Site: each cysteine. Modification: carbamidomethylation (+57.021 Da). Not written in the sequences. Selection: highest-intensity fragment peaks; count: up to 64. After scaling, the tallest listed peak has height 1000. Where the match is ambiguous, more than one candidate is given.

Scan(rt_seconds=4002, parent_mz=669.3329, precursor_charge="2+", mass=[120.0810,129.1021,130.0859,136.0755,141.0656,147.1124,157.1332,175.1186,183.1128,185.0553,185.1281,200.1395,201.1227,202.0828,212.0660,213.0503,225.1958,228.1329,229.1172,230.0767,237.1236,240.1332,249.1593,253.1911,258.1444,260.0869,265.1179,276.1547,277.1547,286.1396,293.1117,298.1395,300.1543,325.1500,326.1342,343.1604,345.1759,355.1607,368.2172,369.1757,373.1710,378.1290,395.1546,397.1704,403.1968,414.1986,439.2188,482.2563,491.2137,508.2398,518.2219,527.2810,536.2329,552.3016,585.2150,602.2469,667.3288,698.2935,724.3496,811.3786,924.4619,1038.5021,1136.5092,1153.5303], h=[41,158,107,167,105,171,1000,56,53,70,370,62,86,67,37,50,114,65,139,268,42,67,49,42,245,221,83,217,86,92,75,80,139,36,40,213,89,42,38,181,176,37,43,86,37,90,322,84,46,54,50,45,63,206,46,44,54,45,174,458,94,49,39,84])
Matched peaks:
mz,ion
129.1021,y1-H2O+
130.0859,y1-NH3+
136.0755,Y immonium
147.1124,y1+
157.1332,a2+
183.1128,int(LS-H2O)
185.1281,b2+
200.1395,int(NL-CO)
201.1227,int(LS)
202.0828,int(DN-CO)
228.1329,int(NL)
229.1172,int(LD)
230.0767,int(DN)
249.1593,int(LY-CO)
258.1444,y2-H2O+
260.0869,int(SGD)
265.1179,int(YE-CO)
276.1547,y2+
277.1547,int(LY)
286.1396,int(GDL)
293.1117,int(YE)
300.1543,b3+
343.1604,int(LDN)
373.1710,int(LSGD)
397.1704,b4-NH3+
414.1986,b4+
439.2188,y3+
527.2810,b5+
552.3016,y4+
667.3288,y5+
724.3496,y6+
811.3786,y7+
924.4619,y8+
1038.5021,y9+
1136.5092,y10-NH3+
1153.5303,y10+
Suggested sequence: ALDNLSGDLYEK - 0.99
Modifications: none | Formula: C58H92N14O22 | Precursor error: +0.1 ppm | Bond coverage: 10 of 11 | Organism: Proteus mirabilis | Precursor neutral mass: 1336.651 Da | Residues whose order the peaks leave open: A1-L2

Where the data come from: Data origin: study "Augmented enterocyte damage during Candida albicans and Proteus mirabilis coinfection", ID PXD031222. The study covers Candida albicans and Proteus mirabilis HI4320. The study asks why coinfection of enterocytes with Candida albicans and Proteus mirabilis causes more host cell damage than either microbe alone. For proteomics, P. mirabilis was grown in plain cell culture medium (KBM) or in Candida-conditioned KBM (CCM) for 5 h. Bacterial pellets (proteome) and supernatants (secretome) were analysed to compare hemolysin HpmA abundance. Sample details: strain: HI4320; medium: KBM cell culture medium; treatment: none (unconditioned medium); time: 5 h. The peptides result from digestion with trypsin. Spectra from Q Exactive HF.